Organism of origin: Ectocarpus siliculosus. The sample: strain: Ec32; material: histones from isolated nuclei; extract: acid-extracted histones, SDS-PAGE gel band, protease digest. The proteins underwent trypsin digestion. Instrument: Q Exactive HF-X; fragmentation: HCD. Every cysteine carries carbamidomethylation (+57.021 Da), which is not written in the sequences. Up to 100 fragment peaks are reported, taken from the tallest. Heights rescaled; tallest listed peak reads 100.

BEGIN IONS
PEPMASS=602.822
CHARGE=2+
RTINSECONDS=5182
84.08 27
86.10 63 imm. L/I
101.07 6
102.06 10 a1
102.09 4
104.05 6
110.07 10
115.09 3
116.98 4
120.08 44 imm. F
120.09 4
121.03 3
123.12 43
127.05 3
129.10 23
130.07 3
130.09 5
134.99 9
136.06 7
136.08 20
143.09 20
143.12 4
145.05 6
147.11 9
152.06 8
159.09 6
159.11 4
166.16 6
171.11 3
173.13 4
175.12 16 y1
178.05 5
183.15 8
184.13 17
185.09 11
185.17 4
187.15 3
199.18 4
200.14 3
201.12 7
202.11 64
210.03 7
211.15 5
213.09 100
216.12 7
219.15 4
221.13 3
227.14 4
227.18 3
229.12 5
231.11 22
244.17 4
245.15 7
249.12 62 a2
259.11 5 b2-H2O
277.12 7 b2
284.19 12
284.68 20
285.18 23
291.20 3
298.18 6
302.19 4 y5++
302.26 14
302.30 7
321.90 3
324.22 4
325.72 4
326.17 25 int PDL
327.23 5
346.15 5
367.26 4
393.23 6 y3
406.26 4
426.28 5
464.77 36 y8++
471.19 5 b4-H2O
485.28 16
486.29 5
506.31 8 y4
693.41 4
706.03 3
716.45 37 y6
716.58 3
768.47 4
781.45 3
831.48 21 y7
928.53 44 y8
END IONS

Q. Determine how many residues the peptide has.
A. It has 10 residues.

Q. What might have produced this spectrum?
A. EFPDLPIFAR
Estimated confidence: near certain, 99%
Other candidates: -

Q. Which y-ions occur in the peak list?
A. y1, y3, y4, y5, y6, y7 and y8.

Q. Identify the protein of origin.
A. Similarity to sodium/hydrogen exchanger and potassium exchanger (Esi_0070_0026, D8LS49), residues 797 to 806.

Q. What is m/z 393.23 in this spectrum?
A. It is y3 at m/z 393.23: the last 3 residues (FAR), charge 1+.

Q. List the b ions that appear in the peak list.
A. b2.